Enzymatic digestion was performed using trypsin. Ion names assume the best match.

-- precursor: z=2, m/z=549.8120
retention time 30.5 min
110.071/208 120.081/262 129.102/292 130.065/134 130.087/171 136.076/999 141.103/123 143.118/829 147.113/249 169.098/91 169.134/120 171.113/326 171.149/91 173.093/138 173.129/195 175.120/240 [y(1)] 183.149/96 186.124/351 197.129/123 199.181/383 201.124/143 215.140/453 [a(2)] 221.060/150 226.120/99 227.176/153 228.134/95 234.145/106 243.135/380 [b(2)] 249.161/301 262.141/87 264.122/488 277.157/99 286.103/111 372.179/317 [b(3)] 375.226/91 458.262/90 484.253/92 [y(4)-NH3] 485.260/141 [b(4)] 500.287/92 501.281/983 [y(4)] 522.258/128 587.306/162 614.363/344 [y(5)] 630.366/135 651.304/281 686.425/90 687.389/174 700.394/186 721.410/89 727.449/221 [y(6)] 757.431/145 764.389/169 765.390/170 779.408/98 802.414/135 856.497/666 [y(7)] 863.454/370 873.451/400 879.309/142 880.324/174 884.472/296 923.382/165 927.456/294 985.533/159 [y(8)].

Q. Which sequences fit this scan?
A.
  LEELLPTQR [confident]

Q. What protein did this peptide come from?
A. AT01533p (Tmem214, Q9VKM7), residues 37 to 45.